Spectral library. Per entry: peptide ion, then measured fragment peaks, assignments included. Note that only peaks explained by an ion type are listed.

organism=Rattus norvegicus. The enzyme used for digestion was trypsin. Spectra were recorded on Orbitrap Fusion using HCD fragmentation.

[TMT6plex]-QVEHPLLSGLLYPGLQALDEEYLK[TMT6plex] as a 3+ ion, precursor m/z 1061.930
136.076 75 imm Y
155.082 174 PG internal
172.108 28 QA-CO internal
183.149 208 PL-CO internal
200.103 23 QA internal
201.124 18 LS internal
211.144 107 PL internal
229.118 24 VE internal
230.170 307 cleaved tag
235.119 48 HP internal
240.134 36 LSG-H2O internal
242.150 33 LQ internal
245.077 46 DE internal
258.145 51 LSG internal
259.093 18 EE internal
268.166 141 PGL internal
299.172 24 GLQ internal
313.188 42 LQA internal
318.145 35 YPG internal
324.229 41 PLL internal
330.234 59 a1
348.206 114 HPL internal
353.199 29 b4-H2O²⁺
358.230 256 b1
362.204 895 b4²⁺
371.230 28 LLSG internal
374.120 45 DEE internal
376.277 342 y1
396.225 138 PGLQ internal
410.730 331 b5²⁺
429.303 61 a2
457.298 205 b2
467.272 508 b6²⁺
489.361 194 y2
523.815 241 b7²⁺
558.325 115 b8-H2O²⁺
558.348 71 a3
558.827 125 b8-H2O²⁺ isotope
567.331 63 b8²⁺
580.346 25 PGLQAL internal
581.366 23 PLLSGL internal
586.341 871 b3
595.842 267 b9²⁺
652.383 65 b10²⁺
652.425 167 y3
695.405 251 a4
705.389 32 b4-H2O
723.400 999 b4
763.456 19 y4-H2O
781.467 79 y4
820.453 37 b5
892.499 41 y5-H2O
905.542 46 a6
910.510 104 y5
933.537 95 b6
1018.626 23 a7
1025.536 110 y6
1046.620 44 b7
1115.641 21 b8-H2O
1138.620 57 y7
1190.673 46 b9
1209.657 58 y8
1275.761 33 a10
1276.765 35 a10 isotope
1303.758 34 b10
1304.760 36 b10 isotope
Est. probability: 99%